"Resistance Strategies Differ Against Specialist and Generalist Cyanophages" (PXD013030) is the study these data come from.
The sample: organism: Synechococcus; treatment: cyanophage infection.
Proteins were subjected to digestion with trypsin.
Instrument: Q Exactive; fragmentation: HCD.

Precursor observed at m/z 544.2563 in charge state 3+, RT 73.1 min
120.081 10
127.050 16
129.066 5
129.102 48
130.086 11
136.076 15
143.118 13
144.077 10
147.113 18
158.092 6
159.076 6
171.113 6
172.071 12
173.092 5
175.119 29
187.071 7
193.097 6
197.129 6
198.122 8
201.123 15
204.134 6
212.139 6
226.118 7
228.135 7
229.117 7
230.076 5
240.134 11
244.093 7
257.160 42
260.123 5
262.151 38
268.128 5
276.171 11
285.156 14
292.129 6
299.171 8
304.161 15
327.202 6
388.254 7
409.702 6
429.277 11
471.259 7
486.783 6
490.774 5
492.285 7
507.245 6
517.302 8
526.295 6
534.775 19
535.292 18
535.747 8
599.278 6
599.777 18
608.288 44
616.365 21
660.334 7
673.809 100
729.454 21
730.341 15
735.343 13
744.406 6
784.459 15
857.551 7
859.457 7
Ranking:
* [Carbamidomethyl]-NLMQNSRPEAEER (prob. 80%)
Neutral mass: 1629.747 Da
Peak identities:
* 175.119 = y1
* 304.161 = y2
* 730.341 = y6
* 608.288 = y10++
* 673.809 = y11++
* 172.071 = b1
* 285.156 = b2
* 158.092 = y1-NH3
* 535.747 = y9-NH3++
* 599.278 = y10-H2O++
* 268.128 = b2-NH3
* 144.077 = a1
* 257.160 = a2